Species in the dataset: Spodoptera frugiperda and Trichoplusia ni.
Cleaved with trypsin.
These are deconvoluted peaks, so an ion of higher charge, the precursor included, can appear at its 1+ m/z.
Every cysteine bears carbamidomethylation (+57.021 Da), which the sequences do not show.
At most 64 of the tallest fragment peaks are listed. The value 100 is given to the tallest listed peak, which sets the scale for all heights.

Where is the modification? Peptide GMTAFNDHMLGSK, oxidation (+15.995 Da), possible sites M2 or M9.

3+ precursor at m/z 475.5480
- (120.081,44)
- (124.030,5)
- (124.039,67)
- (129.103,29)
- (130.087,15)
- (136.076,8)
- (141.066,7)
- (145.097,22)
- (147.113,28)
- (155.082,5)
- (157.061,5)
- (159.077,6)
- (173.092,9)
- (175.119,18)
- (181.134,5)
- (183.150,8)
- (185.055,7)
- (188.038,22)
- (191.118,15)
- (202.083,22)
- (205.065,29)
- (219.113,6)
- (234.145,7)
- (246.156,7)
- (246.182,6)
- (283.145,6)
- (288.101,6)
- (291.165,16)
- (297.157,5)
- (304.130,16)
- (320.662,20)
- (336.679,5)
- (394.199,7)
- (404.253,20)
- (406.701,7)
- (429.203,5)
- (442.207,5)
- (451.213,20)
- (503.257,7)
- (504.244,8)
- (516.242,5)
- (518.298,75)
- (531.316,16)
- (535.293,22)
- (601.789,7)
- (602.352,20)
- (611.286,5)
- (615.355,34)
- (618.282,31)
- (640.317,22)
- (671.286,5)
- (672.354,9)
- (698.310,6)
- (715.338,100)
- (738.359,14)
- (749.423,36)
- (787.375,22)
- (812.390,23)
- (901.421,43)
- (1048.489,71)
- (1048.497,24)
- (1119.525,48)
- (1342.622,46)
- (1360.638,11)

The signal assigned to y8 at 901.421, y9 at 1048.489 and y10 at 1119.525 is compatible with M2 and not with M9. The modification lies on M2, hence GM[Oxidation]TAFNDHMLGSK.

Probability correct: 99%
Peak labels: 120.08 [imm(F)], 129.10 [y1-H2O], 130.09 [y1-NH3], 141.07 [b2-CH4SO], 147.11 [y1], 205.07 [b2], 234.15 [y2], 288.10 [b3-H2O], 291.17 [y3], 336.68 [y6 2+], 394.20 [y7 2+], 404.25 [y4], 442.21 [y8-H2O 2+], 451.21 [y8 2+], 516.24 [y9-NH3 2+], 535.29 [y5], 601.79 [y11-H2O 2+], 672.35 [y6], 787.38 [y7], 901.42 [y8], 1048.49 [y9], 1119.53 [y10]